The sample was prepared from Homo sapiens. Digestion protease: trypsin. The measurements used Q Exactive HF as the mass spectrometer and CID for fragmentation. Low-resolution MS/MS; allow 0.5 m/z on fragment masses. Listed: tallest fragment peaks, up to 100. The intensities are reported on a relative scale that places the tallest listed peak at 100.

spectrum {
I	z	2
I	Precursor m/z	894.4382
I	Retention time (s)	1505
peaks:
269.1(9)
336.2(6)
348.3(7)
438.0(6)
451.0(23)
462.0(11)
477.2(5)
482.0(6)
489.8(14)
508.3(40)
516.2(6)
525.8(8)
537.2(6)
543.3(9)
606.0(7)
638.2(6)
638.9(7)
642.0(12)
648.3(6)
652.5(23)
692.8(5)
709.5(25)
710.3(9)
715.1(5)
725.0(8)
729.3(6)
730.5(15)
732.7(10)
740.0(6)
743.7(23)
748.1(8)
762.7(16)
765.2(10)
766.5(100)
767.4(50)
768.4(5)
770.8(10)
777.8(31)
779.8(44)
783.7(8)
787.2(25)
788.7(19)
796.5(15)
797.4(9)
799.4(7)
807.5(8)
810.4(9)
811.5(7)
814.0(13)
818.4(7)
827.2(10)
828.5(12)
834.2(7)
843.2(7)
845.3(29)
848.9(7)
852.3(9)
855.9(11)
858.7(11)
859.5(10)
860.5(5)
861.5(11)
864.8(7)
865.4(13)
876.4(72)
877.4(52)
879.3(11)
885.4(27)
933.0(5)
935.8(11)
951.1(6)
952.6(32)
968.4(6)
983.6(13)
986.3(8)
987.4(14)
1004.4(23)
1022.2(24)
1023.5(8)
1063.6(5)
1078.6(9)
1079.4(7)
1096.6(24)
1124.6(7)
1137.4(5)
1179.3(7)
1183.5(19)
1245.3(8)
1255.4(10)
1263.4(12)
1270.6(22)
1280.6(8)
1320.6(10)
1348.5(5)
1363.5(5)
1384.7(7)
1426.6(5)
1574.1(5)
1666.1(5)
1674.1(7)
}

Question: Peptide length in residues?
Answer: Peptide length = 18 residues.

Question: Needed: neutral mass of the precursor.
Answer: Take the m/z, subtract 1.00728, multiply what remains by 2, and you get 1786.862 Da.

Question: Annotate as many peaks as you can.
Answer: y2 (508.3), y4 (652.5), y14²⁺ (692.8), y5 (709.5), y15²⁺ (743.7), y6 (766.5), y6+i (767.4), b10-H2O (818.4), y7 (865.4), parent-H2O²⁺ (885.4), y8 (952.6), b12-H2O (1004.4), b12 (1022.2), y10-H2O (1078.6), y10 (1096.6), y11 (1183.5), b16-NH3 (1263.4), y12 (1270.6), b16 (1280.6), b17-NH3 (1320.6), y14 (1384.7)

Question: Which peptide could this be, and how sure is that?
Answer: {"TNSTGGSSGSSVGGGSGK[+304.2071]": "confident, 99%"}

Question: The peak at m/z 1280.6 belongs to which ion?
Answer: m/z 1280.6 is identified as b16, representing the first 16 residues (TNSTGGSSGSSVGGGS), charge 1+.